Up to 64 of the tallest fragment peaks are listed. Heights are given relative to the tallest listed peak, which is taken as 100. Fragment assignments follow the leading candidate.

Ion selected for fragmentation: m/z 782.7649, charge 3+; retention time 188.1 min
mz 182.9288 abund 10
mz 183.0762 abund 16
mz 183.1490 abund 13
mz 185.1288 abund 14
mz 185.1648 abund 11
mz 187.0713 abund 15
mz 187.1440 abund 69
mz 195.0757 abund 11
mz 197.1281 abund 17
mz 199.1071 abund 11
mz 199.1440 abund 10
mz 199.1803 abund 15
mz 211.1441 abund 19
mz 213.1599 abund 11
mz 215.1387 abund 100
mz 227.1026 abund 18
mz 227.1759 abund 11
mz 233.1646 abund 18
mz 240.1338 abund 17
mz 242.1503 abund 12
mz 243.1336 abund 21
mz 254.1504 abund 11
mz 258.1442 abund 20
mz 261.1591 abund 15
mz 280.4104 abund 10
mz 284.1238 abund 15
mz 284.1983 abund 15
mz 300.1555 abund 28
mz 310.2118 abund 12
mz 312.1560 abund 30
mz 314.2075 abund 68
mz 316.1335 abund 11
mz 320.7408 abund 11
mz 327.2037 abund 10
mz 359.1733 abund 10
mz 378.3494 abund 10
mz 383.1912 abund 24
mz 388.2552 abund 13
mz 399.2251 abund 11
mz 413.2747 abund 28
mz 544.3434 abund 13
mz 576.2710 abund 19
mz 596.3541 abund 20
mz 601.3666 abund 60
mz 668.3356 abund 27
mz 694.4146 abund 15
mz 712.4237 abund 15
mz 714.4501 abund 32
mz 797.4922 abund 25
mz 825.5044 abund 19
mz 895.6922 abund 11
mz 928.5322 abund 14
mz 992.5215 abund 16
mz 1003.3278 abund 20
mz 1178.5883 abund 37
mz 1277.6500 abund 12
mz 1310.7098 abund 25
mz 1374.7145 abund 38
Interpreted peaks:
388.2552 y3 +LQK
544.3434 y5 +GV
601.3666 y6 +G
714.4501 y7 +I
992.5215 y9 +M[+15.9949]M
1178.5883 y11 +DA
1277.6500 y12 +V
1374.7145 y13 +P
215.1387 b2 +TL
314.2075 b3 +V
413.2747 b4 +V
712.4237 b7 +LGE
825.5044 b8 +I
258.1442 y2-NH3
928.5322 y9-CH4SO
1310.7098 y13-CH4SO
197.1281 b2-H2O
694.4146 b7-H2O
187.1440 a2
185.1648 int(LV-CO)
187.0713 int(GE)
199.1440 int(VV)
213.1599 int(LV)
233.1646 int(IF-CO)
242.1503 int(LQ)
243.1336 int(EI)
261.1591 int(IF)
300.1555 int(LGE)
312.1560 int(PVD)
327.2037 int(IGGV)
359.1733 int(MIGG)
383.1912 int(PVDA)
399.2251 int(VLGE)
Shortlist:
1. TLVVLGEIFPVDAM[+15.9949]MIGGVLQK, probability 0.50
2. TLVVLGEIFPVDAMM[+15.9949]IGGVLQK, probability 0.50
Too few site-determining ions to place the modification firmly.
Protein: Chlorophyllide reductase, BchY subunit (bchY, Q8KBG1); Position in protein: 150-171; Organism: Chlorobaculum tepidum; Measured neutral mass: 2345.273 Da

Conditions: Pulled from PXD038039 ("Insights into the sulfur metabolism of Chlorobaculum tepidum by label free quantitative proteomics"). Origin (species): Chlorobaculum tepidum TLS. The protease used was trypsin. Method used for fragmentation: HCD.